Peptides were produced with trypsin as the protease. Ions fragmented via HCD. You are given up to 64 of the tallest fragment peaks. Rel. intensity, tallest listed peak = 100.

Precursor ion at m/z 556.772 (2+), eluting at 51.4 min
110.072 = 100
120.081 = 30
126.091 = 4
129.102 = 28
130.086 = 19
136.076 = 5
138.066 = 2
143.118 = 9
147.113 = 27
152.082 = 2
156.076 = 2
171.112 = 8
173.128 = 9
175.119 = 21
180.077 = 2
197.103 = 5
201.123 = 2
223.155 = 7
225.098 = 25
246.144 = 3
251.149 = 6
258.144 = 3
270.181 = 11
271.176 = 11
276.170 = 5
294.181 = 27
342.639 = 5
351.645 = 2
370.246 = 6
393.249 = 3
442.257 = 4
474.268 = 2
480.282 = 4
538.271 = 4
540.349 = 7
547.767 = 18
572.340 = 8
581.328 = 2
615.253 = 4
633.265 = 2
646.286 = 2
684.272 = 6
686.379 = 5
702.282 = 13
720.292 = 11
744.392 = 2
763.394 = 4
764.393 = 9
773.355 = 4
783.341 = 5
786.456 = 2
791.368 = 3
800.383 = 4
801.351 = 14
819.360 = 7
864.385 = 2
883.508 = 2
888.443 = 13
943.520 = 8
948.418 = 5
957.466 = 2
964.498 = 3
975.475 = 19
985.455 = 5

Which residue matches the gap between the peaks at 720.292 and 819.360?
The residue mass of valine (V) is 99.068, which matches the gap of 99.068.

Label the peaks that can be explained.
y1 +K = 147.11, y2 +F = 294.18, y3 +V = 393.25, y4 +S = 480.28, y5 +T = 581.33, y6 +Y = 744.39, y8 +GS = 888.44, y9 +S = 975.48, b2 +HS = 225.10, b6 = 633.27, b7 +S = 720.29, b8 +V = 819.36, y1-H2O = 129.10, y1-NH3 = 130.09, y2-H2O = 276.17, y9-H2O = 957.47, b6-H2O = 615.25, b7-H2O = 702.28, b7-H2O 2+ = 351.65, b8-H2O = 801.35, b9-H2O = 948.42, a2 = 197.10, a8 = 791.37, precursor-H2O 2+ = 547.77, immonium H = 110.07, immonium F = 120.08, immonium Y = 136.08

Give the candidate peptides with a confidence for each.
HSGSYTSVFK
Confidence: 0.99

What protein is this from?
Fibrous sheath-interacting protein 2 (FSIP2, Q5CZC0), residues 6263 to 6272.

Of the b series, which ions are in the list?
b2, b6, b7 and b8.

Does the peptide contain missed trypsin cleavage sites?
Missed cleavages: none.